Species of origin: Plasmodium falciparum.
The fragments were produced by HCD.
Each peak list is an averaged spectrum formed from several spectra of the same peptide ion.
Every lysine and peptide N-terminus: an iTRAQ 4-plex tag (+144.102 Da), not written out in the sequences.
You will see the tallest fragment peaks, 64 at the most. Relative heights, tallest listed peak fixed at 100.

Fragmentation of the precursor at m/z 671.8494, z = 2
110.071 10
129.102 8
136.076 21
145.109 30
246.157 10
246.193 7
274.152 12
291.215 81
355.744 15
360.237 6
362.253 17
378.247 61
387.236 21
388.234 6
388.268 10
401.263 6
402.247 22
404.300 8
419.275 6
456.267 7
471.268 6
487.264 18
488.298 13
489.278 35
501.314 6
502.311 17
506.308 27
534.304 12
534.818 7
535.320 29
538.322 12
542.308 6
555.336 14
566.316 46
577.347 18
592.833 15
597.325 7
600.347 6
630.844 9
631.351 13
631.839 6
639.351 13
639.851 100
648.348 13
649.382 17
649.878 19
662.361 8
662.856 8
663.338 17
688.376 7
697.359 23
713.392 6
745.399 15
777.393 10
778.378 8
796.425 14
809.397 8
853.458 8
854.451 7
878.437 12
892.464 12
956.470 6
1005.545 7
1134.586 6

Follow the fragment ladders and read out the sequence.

The precursor appears at m/z 671.8494 with charge 2+; its neutral mass is 1341.684 Da.

Here is the y series, read from the C-terminus and starting from water plus a proton (19.018):
y1 291.215: +272.197 = K(+144.10)
y2 419.275: +128.060 = Q
y3 566.316: +147.041 = M(+15.99)
y5 809.397: +243.081 = a gap that may be D + Q, or E + N, or G + W (this step gives no order)
y6 956.470: +147.073 = F
From: last y ion; to: whole peptide (MH+); difference: 386.22 = a gap that may be E + L/I, or N + Q, after taking off the terminal +144.10 (this step gives no order)

b series read N-terminus first; origin at a proton (1.007):
b1 274.152: +273.145 = E with the terminal +144.10
b2 387.236: +113.084 = L/I
b3 534.304: +147.068 = F
b4 648.348: +114.044 = N
b5 777.393: +129.045 = E
Going from the last b ion to the whole peptide (MH+ minus water): 547.29 = residues not identified by this step

ELFNEM(ox)QK is the matched peptide, and its calculated mass is 1341.684 Da. The steps do not tell L from I, so the letters chosen there are not shown by the ladders.

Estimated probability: 99%
Marked peaks: {"145.11": "intact tag", "246.16": "a1+", "274.15": "b1+", "291.22": "y1+", "387.24": "b2+", "388.23": "b2+ isotope", "401.26": "y2-H2O+", "402.25": "y2-NH3+", "419.28": "y2+", "502.31": "y3-CH4SO+", "506.31": "a3+", "534.30": "b3+", "566.32": "y3+", "631.35": "y4-CH4SO+", "639.85": "precursor-CH4SO++", "648.35": "b4+", "663.34": "precursor-NH3++", "745.40": "y5-CH4SO+", "777.39": "b5+", "809.40": "y5+", "892.46": "y6-CH4SO+", "956.47": "y6+", "1005.55": "y7-CH4SO+"}